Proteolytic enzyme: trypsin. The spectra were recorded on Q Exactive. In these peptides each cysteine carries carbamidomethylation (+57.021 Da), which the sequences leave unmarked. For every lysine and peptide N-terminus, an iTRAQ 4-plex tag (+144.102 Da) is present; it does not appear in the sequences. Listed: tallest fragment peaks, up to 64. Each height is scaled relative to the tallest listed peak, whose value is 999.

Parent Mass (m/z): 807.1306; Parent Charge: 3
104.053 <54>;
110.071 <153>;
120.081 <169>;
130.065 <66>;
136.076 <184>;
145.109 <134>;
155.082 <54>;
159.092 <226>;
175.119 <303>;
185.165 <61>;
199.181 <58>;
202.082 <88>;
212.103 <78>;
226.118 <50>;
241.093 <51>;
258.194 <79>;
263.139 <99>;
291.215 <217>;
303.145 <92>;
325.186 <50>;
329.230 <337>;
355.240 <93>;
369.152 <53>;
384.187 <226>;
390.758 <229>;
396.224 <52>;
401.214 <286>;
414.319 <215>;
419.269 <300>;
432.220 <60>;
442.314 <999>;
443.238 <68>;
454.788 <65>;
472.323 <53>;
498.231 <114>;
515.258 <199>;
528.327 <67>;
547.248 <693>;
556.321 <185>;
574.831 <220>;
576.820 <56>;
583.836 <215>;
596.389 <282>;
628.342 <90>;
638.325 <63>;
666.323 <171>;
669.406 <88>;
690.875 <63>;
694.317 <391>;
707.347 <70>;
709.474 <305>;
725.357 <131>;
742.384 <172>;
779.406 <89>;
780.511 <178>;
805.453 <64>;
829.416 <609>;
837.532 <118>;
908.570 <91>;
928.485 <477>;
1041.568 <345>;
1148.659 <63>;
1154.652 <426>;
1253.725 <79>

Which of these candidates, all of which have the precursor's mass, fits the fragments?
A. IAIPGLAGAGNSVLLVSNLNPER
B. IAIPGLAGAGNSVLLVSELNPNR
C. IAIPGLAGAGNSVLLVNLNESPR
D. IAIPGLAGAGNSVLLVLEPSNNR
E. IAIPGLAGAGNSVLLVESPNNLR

A (IAIPGLAGAGNSVLLVSNLNPER). b and y ions matched: 18 for A, 15 for B, 14 for C, 14 for D and 14 for E.

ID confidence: very strong, 99%
Peaks accounted for: 145.109 (whole tag) | 155.082 (PG internal) | 175.119 (y1) | 202.082 (NS internal) | 212.103 (NP internal) | 258.194 (b1) | 325.186 (LNP internal) | 329.230 (b2) | 384.187 (y3-NH3) | 396.224 (PGLAG internal) | 401.214 (y3) | 414.319 (a3) | 442.314 (b3) | 498.231 (y4-NH3) | 515.258 (y4) | 596.389 (b5) | 628.342 (y5) | 709.474 (b6) | 725.357 (y6-NH3) | 742.384 (y6) | 780.511 (b7) | 829.416 (y7) | 837.532 (b8) | 908.570 (b9) | 928.485 (y8) | 1041.568 (y9) | 1148.659 (b12-H2O) | 1154.652 (y10) | 1253.725 (y11)